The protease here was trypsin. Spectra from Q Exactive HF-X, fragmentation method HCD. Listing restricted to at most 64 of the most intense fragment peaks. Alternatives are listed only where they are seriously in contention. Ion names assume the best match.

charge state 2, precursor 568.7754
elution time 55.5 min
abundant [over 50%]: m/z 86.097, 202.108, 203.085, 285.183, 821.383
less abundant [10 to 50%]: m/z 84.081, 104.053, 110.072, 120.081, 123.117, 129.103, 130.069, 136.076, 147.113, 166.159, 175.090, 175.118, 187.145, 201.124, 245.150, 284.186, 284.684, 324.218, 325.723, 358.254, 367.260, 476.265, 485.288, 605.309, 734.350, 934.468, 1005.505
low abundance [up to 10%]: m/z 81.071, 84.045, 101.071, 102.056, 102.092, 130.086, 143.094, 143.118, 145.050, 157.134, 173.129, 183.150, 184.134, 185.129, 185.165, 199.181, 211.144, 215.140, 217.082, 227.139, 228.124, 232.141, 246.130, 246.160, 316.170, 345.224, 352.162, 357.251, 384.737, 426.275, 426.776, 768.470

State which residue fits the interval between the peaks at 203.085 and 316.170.
Delta = 113.085; match: leucine or isoleucine (L/I) (residue mass 113.084).

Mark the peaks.
175.118 y1, 232.141 y2, 345.224 y3, 476.265 y4, 605.309 y5, 734.350 y6, 821.383 y7, 934.468 y8, 1005.505 y9, 203.085 b2, 316.170 b3, 175.090 a2, 157.134 AI-CO internal, 173.129 IS-CO internal, 185.129 AI internal, 201.124 IS internal, 217.082 SE internal, 84.045 E-H2O immonium, 86.097 L/I immonium, 102.056 E immonium, 104.053 M immonium

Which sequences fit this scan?
MAISEEMLGR, probability 99%

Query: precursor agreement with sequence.
Calculated m/z: 568.7756; error: -0.3 ppm.

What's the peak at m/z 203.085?
m/z 203.085 is assigned as b2, that is, the first 2 residues (MA), charge 1+.

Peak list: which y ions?
y1, y2, y3, y4, y5, y6, y7, y8 and y9.